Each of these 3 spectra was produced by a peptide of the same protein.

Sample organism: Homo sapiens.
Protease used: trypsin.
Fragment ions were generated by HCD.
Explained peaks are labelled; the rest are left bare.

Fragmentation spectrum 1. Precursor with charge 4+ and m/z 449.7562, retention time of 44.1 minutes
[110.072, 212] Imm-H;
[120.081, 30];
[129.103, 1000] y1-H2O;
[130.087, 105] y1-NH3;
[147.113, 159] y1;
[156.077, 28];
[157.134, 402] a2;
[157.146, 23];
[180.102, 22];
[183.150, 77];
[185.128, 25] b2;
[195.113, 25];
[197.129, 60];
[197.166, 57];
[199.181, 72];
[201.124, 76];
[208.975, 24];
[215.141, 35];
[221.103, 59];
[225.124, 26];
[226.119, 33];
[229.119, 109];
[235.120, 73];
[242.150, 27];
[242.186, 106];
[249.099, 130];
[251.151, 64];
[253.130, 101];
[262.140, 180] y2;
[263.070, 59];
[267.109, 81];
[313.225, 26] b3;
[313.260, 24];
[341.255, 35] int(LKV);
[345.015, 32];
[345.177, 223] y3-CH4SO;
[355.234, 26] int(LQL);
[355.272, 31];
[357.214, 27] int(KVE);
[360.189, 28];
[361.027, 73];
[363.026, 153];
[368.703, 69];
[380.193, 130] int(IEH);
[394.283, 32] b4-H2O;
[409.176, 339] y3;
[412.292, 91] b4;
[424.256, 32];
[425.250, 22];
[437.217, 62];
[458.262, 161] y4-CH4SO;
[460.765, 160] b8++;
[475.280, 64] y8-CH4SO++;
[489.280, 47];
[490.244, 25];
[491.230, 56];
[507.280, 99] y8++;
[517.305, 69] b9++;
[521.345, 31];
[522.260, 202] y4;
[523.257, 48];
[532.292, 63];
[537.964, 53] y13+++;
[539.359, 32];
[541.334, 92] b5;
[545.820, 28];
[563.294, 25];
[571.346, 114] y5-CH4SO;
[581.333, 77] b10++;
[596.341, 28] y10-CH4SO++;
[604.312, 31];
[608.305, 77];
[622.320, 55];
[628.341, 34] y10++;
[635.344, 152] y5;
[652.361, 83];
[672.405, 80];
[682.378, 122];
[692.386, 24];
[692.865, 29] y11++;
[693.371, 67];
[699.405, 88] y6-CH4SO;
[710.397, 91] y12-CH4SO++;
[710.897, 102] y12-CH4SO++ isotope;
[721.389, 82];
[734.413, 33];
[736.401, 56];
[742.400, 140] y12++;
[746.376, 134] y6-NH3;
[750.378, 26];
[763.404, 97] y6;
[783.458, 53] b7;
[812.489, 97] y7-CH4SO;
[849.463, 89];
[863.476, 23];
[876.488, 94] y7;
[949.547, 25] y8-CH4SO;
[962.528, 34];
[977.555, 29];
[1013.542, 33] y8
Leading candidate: ALKVEIEHLQLLM[Oxidation]DK, 0.99

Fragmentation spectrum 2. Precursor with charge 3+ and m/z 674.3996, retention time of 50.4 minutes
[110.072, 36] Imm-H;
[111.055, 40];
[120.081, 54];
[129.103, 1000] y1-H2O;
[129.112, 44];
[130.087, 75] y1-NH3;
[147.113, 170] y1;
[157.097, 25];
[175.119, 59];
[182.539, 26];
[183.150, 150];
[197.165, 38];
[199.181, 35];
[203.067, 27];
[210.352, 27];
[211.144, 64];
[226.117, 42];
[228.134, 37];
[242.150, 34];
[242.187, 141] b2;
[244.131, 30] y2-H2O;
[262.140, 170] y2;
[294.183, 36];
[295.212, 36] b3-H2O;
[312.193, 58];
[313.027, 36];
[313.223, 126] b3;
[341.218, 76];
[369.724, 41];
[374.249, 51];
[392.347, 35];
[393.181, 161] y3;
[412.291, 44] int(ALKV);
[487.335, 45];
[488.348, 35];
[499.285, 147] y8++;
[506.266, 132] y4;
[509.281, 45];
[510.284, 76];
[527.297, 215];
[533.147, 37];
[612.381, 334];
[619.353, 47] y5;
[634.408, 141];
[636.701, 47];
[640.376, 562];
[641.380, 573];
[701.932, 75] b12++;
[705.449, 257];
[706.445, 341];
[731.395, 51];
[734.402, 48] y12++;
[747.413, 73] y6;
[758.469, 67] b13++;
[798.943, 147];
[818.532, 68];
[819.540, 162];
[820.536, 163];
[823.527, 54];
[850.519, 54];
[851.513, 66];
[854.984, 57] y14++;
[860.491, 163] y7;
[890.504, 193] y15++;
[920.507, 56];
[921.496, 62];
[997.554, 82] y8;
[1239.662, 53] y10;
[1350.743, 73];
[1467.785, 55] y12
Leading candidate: LKALKVEIEHLQLLMDK, 0.99

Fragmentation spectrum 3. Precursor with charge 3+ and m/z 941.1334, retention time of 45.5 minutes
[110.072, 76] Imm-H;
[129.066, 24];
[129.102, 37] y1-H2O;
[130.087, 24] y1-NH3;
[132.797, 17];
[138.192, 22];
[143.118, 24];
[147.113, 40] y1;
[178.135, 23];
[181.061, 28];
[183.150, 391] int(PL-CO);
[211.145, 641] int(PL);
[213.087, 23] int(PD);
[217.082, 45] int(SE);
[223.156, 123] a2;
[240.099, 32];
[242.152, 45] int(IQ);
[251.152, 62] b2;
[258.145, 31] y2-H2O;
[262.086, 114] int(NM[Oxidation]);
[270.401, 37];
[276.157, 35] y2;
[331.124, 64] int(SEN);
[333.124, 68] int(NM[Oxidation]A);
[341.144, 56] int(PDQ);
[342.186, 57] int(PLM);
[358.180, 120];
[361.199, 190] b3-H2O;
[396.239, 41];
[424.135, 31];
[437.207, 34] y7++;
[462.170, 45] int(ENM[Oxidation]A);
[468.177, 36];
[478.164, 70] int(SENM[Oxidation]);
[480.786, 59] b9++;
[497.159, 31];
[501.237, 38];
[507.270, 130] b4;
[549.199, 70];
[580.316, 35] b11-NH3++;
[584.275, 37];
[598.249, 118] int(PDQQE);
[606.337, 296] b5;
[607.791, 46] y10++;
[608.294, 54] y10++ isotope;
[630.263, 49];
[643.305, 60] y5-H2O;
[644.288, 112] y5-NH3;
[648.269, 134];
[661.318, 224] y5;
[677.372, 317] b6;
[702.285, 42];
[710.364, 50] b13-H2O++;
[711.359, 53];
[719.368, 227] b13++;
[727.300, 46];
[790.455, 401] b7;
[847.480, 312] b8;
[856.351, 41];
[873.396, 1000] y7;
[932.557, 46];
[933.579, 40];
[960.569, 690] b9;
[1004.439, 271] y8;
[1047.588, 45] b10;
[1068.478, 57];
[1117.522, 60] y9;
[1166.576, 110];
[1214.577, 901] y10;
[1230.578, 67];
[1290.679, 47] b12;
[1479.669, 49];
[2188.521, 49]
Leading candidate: HIQQVALGISENM[Oxidation]AVPLMPDQQEEK, 0.99

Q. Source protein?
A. Kinesin-like protein KIF6 (KIF6, Q6ZMV9).

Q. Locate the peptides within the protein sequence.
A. HIQQVALGISENMAVPLMPDQQEEK (614-638), LKALKVEIEHLQLLMDK (657-673), ALKVEIEHLQLLMDK (659-673).

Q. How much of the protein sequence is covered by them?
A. 5% (42 of 814 residues).